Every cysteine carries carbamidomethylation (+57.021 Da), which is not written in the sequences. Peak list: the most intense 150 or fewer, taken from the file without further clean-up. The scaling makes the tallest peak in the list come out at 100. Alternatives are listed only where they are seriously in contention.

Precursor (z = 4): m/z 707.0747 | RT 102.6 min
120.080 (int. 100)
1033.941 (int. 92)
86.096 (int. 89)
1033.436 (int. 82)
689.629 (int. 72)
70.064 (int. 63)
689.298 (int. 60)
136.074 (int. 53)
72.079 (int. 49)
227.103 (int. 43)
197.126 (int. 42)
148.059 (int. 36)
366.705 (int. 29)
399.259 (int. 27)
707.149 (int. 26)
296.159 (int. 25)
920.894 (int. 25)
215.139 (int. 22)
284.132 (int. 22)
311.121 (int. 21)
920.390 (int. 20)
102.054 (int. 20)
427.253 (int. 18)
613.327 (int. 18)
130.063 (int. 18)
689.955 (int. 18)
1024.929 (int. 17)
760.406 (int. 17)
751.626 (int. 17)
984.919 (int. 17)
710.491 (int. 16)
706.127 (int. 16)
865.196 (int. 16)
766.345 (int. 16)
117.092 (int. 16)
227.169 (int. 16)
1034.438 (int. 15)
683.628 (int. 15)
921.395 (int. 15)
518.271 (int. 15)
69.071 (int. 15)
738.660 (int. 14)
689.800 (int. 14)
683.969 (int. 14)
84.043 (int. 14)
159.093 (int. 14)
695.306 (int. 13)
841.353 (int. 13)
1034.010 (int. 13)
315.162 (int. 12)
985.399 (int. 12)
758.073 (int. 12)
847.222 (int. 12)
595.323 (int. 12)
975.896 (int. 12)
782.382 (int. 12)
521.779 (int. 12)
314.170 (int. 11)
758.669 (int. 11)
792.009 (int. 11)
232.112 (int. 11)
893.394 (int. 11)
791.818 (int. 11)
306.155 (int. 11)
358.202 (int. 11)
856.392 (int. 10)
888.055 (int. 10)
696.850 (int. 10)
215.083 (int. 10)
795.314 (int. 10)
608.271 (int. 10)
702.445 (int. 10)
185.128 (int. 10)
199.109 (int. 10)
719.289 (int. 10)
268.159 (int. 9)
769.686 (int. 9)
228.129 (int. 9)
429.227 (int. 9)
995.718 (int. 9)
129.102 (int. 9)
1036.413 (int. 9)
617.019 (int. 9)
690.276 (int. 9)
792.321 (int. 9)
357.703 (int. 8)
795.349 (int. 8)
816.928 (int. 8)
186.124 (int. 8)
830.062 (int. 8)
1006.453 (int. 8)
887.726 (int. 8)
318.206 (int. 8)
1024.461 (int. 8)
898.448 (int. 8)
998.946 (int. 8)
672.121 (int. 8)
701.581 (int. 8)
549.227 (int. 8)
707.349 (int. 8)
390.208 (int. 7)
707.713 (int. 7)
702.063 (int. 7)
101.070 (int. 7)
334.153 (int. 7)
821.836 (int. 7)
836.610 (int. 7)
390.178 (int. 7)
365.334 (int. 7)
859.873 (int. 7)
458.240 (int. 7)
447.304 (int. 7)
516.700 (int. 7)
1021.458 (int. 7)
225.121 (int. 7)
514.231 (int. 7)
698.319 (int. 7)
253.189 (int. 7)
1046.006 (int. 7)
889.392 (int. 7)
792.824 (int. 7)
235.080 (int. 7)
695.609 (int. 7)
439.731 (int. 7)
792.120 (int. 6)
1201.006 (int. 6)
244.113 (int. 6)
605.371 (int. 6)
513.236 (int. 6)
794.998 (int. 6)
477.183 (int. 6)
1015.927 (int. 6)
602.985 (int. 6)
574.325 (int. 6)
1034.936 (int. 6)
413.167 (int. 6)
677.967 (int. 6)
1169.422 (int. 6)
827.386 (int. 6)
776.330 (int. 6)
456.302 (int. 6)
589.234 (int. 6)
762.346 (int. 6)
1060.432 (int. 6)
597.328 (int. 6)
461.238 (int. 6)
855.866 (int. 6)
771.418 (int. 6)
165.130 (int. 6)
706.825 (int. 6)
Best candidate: no confident match

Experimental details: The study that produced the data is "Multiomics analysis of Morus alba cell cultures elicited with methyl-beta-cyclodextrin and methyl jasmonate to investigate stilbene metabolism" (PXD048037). Species sampled: Morus alba. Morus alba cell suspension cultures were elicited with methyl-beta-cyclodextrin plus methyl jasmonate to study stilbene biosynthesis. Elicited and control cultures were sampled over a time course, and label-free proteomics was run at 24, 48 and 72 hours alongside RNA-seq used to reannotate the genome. Experimental condition: material: suspension culture cells; extract: total protein, phenol extraction, tryptic digest. Digestion was done with trypsin. The instrument was 6550 iFunnel Q-TOF LC/MS, and the fragmentation method was CID.